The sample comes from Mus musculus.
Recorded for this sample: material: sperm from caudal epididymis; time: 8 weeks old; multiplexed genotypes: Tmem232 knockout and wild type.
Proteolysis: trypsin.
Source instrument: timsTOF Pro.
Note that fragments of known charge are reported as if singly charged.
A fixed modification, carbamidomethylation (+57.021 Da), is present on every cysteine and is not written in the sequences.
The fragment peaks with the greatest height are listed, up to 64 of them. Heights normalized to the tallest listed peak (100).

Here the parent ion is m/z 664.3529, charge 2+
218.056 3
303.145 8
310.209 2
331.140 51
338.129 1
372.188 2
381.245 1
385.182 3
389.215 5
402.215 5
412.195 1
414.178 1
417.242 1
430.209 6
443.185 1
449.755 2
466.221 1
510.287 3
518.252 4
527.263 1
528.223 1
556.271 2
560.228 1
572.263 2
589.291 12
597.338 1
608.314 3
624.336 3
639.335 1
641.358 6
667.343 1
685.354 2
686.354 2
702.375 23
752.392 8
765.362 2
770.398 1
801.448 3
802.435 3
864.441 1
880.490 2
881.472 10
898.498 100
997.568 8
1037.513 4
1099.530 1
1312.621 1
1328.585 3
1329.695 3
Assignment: CGLVPVLAENQK
Assignment confidence: 0.99
Calculated monoisotopic mass: 1326.6966 Da | Error: -4.0 ppm | Protein: Lactotransferrin (Ltf, P08071) | Protein positions: 423-434 | Measured neutral mass: 1326.691 Da | Order not shown by the fragments: C1-G2, N10-K12
Peak annotations: 218.056 -> b2, 303.145 -> a3, 310.209 -> LVP internal, 331.140 -> b3, 372.188 -> y3-NH3, 389.215 -> y3, 402.215 -> a4, 412.195 -> b4-H2O, 430.209 -> b4, 443.185 -> AENQ internal, 449.755 -> y8²⁺, 510.287 -> PVLAE internal, 518.252 -> y4, 527.263 -> b5, 572.263 -> y5-NH3, 589.291 -> y5, 608.314 -> b6-H2O, 624.336 -> PVLAEN internal, 685.354 -> y6-NH3, 702.375 -> y6, 801.448 -> y7, 880.490 -> y8-H2O, 881.472 -> y8-NH3, 898.498 -> y8, 997.568 -> y9